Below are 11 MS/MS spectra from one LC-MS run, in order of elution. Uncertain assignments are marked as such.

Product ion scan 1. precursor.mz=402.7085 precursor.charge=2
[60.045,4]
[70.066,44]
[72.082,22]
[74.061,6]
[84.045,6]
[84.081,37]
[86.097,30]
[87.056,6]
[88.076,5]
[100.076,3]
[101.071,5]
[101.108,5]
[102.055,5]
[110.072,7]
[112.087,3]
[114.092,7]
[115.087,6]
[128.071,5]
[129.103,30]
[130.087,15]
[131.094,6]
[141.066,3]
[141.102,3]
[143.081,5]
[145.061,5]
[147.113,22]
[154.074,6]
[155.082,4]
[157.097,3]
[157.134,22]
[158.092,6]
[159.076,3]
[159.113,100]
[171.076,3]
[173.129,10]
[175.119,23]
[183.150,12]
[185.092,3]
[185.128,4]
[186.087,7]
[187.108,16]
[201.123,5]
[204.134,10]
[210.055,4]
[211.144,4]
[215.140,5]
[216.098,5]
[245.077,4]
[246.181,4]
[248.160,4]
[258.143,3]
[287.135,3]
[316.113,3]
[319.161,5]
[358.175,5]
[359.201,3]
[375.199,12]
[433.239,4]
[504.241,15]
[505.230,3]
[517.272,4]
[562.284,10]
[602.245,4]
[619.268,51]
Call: LEEANTK
Confidence: doubtful, 35%
Other contenders: SGAASAPSR isolated at M+1 (doubtful, 30%)
Observed mass: 803.402 Da
Peak identities, assuming the first: 147.11 y1+; 248.16 y2+; 433.24 y4+; 562.28 y5+; 129.10 y1-H2O+; 130.09 y1-NH3+; 215.14 a2+; 74.06 imm T; 84.05 imm E-H2O; 84.08 imm K-NH3; 86.10 imm L/I; 87.06 imm N; 101.11 imm K; 102.06 imm E

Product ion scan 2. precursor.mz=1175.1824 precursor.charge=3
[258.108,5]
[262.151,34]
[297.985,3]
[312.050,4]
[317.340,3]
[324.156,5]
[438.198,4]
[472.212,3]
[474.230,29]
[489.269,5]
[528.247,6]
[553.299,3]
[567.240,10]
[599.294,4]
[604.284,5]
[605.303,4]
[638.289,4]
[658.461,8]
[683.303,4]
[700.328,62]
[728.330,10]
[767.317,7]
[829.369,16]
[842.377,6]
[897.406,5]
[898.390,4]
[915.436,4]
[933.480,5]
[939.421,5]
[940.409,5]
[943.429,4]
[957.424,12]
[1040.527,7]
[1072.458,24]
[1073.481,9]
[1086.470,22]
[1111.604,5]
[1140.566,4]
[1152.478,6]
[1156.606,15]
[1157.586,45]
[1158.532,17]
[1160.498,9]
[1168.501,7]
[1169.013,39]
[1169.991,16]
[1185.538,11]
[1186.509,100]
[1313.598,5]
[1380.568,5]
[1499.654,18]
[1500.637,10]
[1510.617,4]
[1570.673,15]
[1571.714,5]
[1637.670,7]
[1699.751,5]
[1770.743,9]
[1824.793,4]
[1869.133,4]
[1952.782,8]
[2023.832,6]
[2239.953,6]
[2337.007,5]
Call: RGGQEAENTENPPENEAEAGEQVEQEPEPDSR isolated at M+1
Confidence: confident, 99%
Other contenders: none close
Formula: C140H216N44O63
Bonds covered: 20 of 31
Observed mass: 3522.525 Da (M+1 peak)
Peak identities: 262.15 y2+; 474.23 y4+; 700.33 y6+; 829.37 y7+; 957.42 y8+; 1086.47 y9+; 1185.54 y10+; 1313.60 y11+; 1499.65 y13+; 1570.67 y14+; 1699.75 y15+; 1770.74 y16+; 2239.95 y20+; 2337.01 y21+; 1169.01 y21++; 528.25 b5+; 599.29 b6+; 728.33 b7+; 842.38 b8+; 943.43 b9+; 472.21 b9++; 1072.46 b10+; 1186.51 b11+; 2023.83 b19+; 683.30 y6-NH3+; 939.42 y8-H2O+; 940.41 y8-NH3+; 1168.50 b11-H2O+; 1160.50 b22-H2O++; 258.11 int. QE; 324.16 int. PPE; 438.20 int. ENPP; 567.24 int. PPENE

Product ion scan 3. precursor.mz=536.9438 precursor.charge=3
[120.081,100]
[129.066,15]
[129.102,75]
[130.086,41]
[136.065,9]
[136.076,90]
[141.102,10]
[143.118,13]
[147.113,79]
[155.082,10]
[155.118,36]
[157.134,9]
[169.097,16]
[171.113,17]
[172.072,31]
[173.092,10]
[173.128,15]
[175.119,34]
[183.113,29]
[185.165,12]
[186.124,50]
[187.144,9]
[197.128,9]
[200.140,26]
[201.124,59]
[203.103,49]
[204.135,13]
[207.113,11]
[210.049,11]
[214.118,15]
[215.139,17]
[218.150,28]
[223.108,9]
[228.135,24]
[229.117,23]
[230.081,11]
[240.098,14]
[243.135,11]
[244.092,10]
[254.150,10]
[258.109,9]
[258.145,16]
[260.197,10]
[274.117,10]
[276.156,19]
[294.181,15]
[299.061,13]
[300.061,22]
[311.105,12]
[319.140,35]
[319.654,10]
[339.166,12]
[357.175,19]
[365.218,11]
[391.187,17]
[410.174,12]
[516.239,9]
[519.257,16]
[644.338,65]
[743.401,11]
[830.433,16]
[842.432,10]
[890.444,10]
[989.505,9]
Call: VEQVVYM(ox)VPEDRK isolated at M+1
Confidence: confident, 99%
Other contenders: none close
Formula: C70H114N18O23S
Bonds covered: 6 of 12
Observed mass: 1607.810 Da (M+1 peak)
Peak identities: 147.11 y1+; 644.34 y5+; 743.40 y6+; 890.44 y7+; 229.12 b2+; 357.18 b3+; 129.10 y1-H2O+; 130.09 y1-NH3+; 989.51 y8-CH4SO+; 339.17 b3-H2O+; 201.12 a2+; 410.17 int. VYM(ox); 136.08 imm Y

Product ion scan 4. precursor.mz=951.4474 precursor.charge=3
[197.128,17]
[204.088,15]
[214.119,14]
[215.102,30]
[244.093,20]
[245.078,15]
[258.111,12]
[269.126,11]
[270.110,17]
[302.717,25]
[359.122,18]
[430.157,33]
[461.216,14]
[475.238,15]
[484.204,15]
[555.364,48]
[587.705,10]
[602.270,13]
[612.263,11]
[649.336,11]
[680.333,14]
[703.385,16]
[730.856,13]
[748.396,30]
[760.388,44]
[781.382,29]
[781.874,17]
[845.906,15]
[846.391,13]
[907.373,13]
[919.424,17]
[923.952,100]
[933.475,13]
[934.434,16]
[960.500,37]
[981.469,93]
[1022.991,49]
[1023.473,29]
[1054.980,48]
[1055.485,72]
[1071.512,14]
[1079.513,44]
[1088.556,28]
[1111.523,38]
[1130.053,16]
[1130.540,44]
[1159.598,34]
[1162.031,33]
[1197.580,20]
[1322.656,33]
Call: VDENATLM(ox)N(deam)GVETTGPARDDVPETFR isolated at M+1
Confidence: fairly confident, 90%
Other contenders: none close
Formula: C118H187N33O47S
Bonds covered: 13 of 25
Observed mass: 2851.320 Da (M+1 peak)
Peak identities: 649.34 y5+; 748.40 y6+; 680.33 y12++; 730.86 y13++; 781.38 y14++; 845.91 y15++; 923.95 y17++; 981.47 y18++; 1054.98 y19++; 1111.52 y20++; 1162.03 y21++; 1197.58 y22++; 215.10 b2+; 846.39 y7-NH3+; 1130.05 y21-CH4SO++; 612.26 b6-H2O+; 359.12 int. DEN; 430.16 int. DENA; 1055.49 y19++ iso1

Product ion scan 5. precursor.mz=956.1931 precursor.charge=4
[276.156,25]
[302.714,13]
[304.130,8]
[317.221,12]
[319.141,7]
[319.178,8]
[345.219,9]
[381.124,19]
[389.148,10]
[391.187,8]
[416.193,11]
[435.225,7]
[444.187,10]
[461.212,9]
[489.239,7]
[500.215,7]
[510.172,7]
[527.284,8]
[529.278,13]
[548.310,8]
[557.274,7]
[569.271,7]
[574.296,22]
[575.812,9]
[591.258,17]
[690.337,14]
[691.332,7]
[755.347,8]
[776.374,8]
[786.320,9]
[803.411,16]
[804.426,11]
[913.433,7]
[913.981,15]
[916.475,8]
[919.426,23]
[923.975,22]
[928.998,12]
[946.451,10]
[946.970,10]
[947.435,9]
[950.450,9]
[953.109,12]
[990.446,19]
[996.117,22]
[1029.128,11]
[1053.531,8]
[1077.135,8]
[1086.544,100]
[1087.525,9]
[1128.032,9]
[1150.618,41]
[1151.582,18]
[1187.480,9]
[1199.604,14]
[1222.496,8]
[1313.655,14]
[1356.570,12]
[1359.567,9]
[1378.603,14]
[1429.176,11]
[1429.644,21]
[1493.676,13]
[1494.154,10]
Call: ILEGYC(cam)VETGGGQSDFHANESYQQPHLIVAEDEK isolated at M+1
Confidence: fairly confident, 90%
Other contenders: none close
Formula: C165H246N44O59S
Bonds covered: 13 of 33
Observed mass: 3820.743 Da (M+1 peak)
Peak identities: 276.16 y2+; 391.19 y3+; 591.26 y5+; 690.34 y6+; 803.41 y7+; 527.28 y9++; 1150.62 y10+; 575.81 y10++; 950.45 y16++; 1128.03 y19++; 919.43 y25+++; 1429.18 y26++; 953.11 y26+++; 1493.68 y27++; 996.12 y27+++; 1029.13 y28+++; 946.45 b8-H2O+; 381.12 int. GYC(cam); 389.15 int. C(cam)VE

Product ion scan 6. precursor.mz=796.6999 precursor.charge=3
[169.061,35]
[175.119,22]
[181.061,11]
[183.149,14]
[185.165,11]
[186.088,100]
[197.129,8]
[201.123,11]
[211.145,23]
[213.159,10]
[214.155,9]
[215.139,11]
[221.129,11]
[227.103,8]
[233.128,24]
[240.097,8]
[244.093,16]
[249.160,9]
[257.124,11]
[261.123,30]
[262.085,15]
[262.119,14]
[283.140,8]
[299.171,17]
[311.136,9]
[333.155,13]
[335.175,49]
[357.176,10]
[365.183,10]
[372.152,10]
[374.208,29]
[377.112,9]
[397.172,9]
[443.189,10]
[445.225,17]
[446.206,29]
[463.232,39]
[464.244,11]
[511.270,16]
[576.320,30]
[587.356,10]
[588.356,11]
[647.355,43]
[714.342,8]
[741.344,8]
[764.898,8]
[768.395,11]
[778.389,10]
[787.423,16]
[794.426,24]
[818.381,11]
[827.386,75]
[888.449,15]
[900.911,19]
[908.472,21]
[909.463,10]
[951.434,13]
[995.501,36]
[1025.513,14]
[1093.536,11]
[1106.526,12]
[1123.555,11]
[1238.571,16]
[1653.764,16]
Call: GQLDQQAFNM(ox)DQSNFAIQGMK isolated at M+1
Confidence: confident, 99%
Other contenders: none close
Formula: C100H155N29O35S2
Bonds covered: 12 of 20
Observed mass: 2387.078 Da (M+1 peak)
Peak identities: 335.18 y3+; 463.23 y4+; 576.32 y5+; 647.36 y6+; 794.43 y7+; 908.47 y8+; 995.50 y9+; 1123.56 y10+; 1238.57 y11+; 186.09 b2+; 299.17 b3+; 741.34 b7+; 261.12 y2-NH3+; 445.23 y4-H2O+; 446.21 y4-NH3+; 1106.53 y10-NH3+; 1653.76 y15-CH4SO+; 169.06 b2-NH3+; 397.17 b4-NH3+; 244.09 int. DQ; 257.12 int. QQ; 262.09 int. NM(ox); 262.12 int. FN; 333.16 int. AFN; 357.18 int. QLD; 372.15 int. DQQ; 377.11 int. NM(ox)D; 443.19 int. DQQA

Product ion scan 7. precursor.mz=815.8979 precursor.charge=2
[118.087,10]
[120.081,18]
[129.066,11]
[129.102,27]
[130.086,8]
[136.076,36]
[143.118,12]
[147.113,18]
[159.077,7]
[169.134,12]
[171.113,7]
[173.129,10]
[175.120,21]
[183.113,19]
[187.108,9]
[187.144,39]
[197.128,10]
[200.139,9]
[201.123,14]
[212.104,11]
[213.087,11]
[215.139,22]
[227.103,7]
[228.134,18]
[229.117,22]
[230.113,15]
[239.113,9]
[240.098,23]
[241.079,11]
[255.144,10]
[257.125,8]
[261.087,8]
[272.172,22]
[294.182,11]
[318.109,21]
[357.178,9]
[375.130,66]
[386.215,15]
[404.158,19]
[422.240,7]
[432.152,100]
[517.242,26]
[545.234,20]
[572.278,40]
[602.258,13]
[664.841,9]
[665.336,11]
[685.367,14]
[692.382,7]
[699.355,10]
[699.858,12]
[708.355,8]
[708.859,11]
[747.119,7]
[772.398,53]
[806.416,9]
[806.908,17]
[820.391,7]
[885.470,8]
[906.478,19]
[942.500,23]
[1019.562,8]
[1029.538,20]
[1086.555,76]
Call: YN(-nh3)GGGIGSGISIGENPR
Confidence: leaning, 70%
Other contenders: none close
Observed mass: 1629.781 Da
Peak identities: 175.12 y1+; 272.17 y2+; 386.22 y3+; 572.28 y5+; 685.37 y6+; 772.40 y7+; 942.50 y9+; 1029.54 y10+; 1086.56 y11+; 261.09 b2+; 318.11 b3+; 375.13 b4+; 432.15 b5+; 545.23 b6+; 602.26 b7+; 255.14 y2-NH3+; 404.16 a5+; 517.24 a6+; 143.12 int. GI-CO; 171.11 int. GI; 173.13 int. IS-CO; 183.11 int. IS-H2O; 201.12 int. IS; 212.10 int. NP; 228.13 int. GGI; 136.08 imm Y

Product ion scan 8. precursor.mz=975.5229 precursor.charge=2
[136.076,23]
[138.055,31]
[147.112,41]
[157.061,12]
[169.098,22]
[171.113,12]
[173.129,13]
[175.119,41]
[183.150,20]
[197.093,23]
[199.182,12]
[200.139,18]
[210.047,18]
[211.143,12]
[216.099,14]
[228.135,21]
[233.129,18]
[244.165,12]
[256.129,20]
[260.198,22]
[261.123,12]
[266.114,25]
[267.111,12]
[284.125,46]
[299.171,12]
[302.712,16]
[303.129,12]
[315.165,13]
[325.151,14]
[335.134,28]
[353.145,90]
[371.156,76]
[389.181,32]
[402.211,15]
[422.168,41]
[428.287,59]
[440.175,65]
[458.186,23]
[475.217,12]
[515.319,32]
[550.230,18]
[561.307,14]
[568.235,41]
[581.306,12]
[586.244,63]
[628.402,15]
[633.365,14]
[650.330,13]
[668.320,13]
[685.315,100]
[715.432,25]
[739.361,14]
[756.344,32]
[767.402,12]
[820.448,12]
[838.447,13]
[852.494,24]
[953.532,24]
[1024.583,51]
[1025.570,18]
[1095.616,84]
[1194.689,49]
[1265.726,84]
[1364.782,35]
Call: VN(-nh3)SSSQVAVAATHSLSPALK
Confidence: leaning, 75%
Other contenders: none close
Observed mass: 1949.031 Da
Peak identities: 147.11 y1+; 260.20 y2+; 428.29 y4+; 515.32 y5+; 628.40 y6+; 715.43 y7+; 852.49 y8+; 953.53 y9+; 1024.58 y10+; 1095.62 y11+; 1194.69 y12+; 1265.73 y13+; 633.37 y13++; 1364.78 y14+; 197.09 b2+; 284.13 b3+; 371.16 b4+; 458.19 b5+; 586.24 b6+; 685.32 b7+; 756.34 b8+; 266.11 b3-H2O+; 353.15 b4-H2O+; 440.18 b5-H2O+; 568.24 b6-H2O+; 169.10 a2+; 256.13 a3+; 171.11 int. VA; 200.14 int. QV-CO; 216.10 int. SQ; 228.14 int. QV; 299.17 int. QVA; 303.13 int. SSQ; 315.17 int. SQV

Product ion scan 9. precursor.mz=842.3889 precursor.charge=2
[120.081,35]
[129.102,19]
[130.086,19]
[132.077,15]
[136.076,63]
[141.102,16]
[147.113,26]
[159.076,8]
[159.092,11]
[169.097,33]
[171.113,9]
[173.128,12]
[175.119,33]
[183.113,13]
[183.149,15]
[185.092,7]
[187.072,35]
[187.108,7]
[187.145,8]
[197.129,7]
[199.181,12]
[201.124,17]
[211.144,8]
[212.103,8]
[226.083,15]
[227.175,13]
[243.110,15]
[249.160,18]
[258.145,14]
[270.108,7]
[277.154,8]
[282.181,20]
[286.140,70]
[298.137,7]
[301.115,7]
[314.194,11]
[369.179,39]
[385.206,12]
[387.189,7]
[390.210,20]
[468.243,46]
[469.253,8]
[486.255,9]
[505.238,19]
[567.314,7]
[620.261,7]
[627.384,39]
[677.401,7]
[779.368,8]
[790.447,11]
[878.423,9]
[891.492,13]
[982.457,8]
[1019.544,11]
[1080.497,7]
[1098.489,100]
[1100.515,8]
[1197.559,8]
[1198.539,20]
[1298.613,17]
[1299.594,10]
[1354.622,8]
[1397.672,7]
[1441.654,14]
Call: NQSGVSEEALREFSM
Confidence: tentative, 50%
Other contenders: none close
Observed mass: 1682.763 Da
Peak identities: 982.46 y8+; 1198.54 y10+; 1354.62 y12+; 1441.65 y13+; 243.11 b2+; 226.08 b2-NH3+; 120.08 imm F

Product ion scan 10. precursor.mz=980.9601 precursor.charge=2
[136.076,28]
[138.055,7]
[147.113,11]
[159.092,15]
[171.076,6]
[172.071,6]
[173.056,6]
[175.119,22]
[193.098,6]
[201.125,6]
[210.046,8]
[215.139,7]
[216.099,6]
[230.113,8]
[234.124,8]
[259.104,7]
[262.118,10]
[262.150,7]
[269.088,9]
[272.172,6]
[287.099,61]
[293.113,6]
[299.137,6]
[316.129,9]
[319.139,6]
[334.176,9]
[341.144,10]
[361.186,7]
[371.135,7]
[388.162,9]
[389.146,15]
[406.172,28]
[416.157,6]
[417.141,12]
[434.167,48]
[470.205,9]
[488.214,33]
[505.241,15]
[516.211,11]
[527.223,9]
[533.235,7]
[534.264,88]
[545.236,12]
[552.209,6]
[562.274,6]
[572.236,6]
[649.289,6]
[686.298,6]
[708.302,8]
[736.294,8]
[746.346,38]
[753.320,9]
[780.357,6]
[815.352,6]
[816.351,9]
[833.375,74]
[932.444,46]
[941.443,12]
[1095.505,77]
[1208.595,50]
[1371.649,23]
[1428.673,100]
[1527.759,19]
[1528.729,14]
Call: N(deam)GNFVGYLYVSPDGNTSR
Confidence: tentative, 55%
Other contenders: NGN(deam)FVGYLYVSPDGNTSR (tentative, 40%)
Observed mass: 1959.906 Da
Peak identities, assuming the first: 175.12 y1+; 262.15 y2+; 534.26 y5+; 649.29 y6+; 746.35 y7+; 833.38 y8+; 932.44 y9+; 1095.51 y10+; 1208.60 y11+; 1371.65 y12+; 1428.67 y13+; 1527.76 y14+; 173.06 b2+; 287.10 b3+; 434.17 b4+; 533.24 b5+; 753.32 b7+; 816.35 y8-NH3+; 269.09 b3-H2O+; 416.16 b4-H2O+; 417.14 b4-NH3+; 516.21 b5-NH3+; 736.29 b7-NH3+; 259.10 a3+; 406.17 a4+; 505.24 a5+; 172.07 int. GN; 216.10 int. NT; 234.12 int. NF-CO; 262.12 int. NF; 319.14 int. GNF; 334.18 int. GYL; 361.19 int. NFV; 136.08 imm Y

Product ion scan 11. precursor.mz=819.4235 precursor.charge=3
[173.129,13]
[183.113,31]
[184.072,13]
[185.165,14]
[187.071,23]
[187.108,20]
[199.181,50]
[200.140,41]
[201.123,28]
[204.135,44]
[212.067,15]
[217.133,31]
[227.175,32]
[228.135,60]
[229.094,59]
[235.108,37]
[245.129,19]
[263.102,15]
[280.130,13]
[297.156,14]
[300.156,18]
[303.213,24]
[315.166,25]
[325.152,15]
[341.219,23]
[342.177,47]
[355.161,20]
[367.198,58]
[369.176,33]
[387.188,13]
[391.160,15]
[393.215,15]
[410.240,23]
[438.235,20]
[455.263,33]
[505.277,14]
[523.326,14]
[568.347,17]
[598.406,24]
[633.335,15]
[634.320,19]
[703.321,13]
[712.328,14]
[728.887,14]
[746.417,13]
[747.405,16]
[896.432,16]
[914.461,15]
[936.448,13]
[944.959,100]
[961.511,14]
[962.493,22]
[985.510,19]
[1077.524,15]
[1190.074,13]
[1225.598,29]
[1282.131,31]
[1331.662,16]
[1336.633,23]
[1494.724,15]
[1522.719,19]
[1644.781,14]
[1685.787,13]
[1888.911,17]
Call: LLNNIPFSSQEIDRFESVYGK
Confidence: fairly confident, 90%
Other contenders: none close
Formula: C111H170N28O35
Bonds covered: 9 of 20
Observed mass: 2455.249 Da
Peak identities: 204.14 y2+; 367.20 y3+; 985.51 y8+; 1644.78 y14+; 896.43 y15++; 1888.91 y16+; 944.96 y16++; 227.18 b2+; 341.22 b3+; 455.26 b4+; 568.35 b5+; 187.11 y2-NH3+; 936.45 y16-NH3++; 438.24 b4-NH3+; 199.18 a2+; 342.18 int. LNN

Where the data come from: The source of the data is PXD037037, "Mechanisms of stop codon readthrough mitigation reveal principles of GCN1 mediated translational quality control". The study's record names Caenorhabditis elegans and Homo sapiens. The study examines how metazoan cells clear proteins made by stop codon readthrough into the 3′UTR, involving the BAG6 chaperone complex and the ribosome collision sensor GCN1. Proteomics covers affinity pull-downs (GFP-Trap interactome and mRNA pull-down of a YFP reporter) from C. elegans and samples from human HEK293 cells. The peptides result from digestion with trypsin. Which instrument and fragmentation? Q Exactive HF and HCD.